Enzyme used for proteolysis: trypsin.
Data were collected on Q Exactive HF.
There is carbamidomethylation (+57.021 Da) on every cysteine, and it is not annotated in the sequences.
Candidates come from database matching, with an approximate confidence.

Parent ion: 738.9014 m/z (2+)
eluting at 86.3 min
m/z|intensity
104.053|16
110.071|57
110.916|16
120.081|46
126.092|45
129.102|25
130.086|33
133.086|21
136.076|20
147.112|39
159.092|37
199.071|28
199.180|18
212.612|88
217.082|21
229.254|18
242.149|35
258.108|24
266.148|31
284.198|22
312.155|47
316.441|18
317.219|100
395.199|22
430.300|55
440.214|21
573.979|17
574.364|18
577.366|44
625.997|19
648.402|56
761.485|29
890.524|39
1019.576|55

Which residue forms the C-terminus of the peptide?
K (lysine).

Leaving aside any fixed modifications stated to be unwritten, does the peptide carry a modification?
Yes, the following: acetylation on K11.

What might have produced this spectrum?
ESLQEEIAFLK[Acetyl]K - 99%

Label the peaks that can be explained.
120.081 is imm F, 126.092 is imm K(ac)-17, 129.102 is y1-18, 130.086 is y1-17, 147.112 is y1, 199.071 is b2-18, 217.082 is b2, 242.149 is int(LQ), 258.108 is int(QE), 284.198 is int(LK[Acetyl]), 312.155 is b3-18, 317.219 is y2, 430.300 is y3, 440.214 is b4-18, 577.366 is y4, 648.402 is y5, 761.485 is y6, 890.524 is y7, 1019.576 is y8

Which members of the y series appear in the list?
y1, y2, y3, y4, y5, y6, y7 and y8.